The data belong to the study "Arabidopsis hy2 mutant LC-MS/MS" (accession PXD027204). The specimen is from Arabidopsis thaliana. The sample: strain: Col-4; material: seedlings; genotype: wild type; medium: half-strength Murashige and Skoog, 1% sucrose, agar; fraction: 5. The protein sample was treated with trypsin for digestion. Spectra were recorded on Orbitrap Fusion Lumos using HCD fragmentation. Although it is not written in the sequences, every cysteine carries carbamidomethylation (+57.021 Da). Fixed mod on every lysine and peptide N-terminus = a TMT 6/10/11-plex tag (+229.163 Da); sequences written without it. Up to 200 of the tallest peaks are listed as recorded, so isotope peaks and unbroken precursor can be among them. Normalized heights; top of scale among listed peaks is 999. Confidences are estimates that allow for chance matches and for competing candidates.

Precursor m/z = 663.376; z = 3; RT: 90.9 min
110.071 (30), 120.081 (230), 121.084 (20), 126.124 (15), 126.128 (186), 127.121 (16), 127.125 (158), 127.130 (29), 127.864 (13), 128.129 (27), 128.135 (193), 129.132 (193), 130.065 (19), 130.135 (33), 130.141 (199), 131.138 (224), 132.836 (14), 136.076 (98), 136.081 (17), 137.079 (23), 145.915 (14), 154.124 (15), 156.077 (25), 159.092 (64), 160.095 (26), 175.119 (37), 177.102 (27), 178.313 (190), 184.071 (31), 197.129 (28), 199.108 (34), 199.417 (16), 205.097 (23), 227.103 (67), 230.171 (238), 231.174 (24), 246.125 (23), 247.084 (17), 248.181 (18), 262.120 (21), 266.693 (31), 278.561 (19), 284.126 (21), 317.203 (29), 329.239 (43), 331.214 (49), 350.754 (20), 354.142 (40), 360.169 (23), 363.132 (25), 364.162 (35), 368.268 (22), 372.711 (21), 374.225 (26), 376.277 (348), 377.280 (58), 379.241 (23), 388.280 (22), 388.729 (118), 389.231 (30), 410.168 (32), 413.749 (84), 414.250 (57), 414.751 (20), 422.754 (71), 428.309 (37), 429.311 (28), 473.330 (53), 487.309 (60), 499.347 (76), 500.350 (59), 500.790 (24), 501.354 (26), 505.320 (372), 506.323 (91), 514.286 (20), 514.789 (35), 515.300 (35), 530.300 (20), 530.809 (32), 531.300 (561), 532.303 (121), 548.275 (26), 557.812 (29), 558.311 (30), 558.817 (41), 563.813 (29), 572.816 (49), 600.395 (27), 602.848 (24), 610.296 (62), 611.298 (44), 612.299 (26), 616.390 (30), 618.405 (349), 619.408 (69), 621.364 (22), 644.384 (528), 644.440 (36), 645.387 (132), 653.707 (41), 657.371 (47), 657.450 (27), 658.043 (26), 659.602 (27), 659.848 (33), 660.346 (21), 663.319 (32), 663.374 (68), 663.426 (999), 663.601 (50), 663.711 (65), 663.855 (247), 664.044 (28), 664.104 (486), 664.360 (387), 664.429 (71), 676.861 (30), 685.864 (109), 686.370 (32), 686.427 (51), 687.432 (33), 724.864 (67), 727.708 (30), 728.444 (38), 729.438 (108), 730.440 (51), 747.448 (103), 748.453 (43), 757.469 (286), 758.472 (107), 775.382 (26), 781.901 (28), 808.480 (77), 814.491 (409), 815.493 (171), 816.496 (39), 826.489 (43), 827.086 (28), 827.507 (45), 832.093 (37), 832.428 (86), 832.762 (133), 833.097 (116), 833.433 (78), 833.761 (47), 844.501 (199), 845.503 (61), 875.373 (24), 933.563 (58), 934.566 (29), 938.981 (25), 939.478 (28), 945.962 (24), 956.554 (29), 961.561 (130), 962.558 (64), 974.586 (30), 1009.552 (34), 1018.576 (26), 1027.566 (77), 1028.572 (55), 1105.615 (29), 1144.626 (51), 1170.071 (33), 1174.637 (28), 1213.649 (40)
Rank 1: SVDIIGFGS[Dehydrated]GPELEK (moderate, 75%)
Measured neutral mass: 1987.106 Da
Fragment annotation: 120.081 imm. F, 121.084 imm. F isotope, 126.124 reporter ion, 126.128 reporter ion, 127.121 reporter ion, 127.125 reporter ion, 127.130 reporter ion, 128.129 reporter ion, 128.135 reporter ion, 129.132 reporter ion, 130.135 reporter ion, 130.141 reporter ion, 131.138 reporter ion, 177.102 GF-CO internal, 184.071 GS[Dehydrated]G internal, 199.108 PE-CO internal, 205.097 GF internal, 227.103 PE internal, 230.171 tag ion, 231.174 tag ion isotope, 262.120 GFG internal, 284.126 GPE internal, 317.203 b1+, 374.225 y4++, 376.277 y1+, 377.280 y1+ isotope, 388.280 a2+, 413.749 y5-H2O++, 414.250 y5-H2O++ isotope, 414.751 y5-H2O++ 2nd isotope, 422.754 y5++, 487.309 y2-H2O+, 505.320 y2+, 506.323 y2+ isotope, 514.286 y8++, 531.300 b3+, 532.303 b3+ isotope, 600.395 y3-H2O+, 616.390 a4+, 618.405 y3+, 619.408 y3+ isotope, 644.384 b4+, 645.387 b4+ isotope, 657.371 precursor-H2O+++, 663.374 precursor+++, 663.711 precursor+++ isotope, 664.044 precursor+++ 2nd isotope, 729.438 y4-H2O+, 730.440 y4-H2O+ isotope, 747.448 y4+, 748.453 y4+ isotope, 757.469 b5+, 758.472 b5+ isotope, 814.491 b6+, 815.493 b6+ isotope, 816.496 b6+ 2nd isotope, 826.489 y5-H2O+, 844.501 y5+, 845.503 y5+ isotope, 933.563 a7+, 934.566 a7+ isotope, 961.561 b7+, 962.558 b7+ isotope, 1009.552 y8-H2O+, 1018.576 b8+, 1027.566 y8+, 1028.572 y8+ isotope, 1144.626 b10+, 1174.637 y9+, 1213.649 y10-H2O+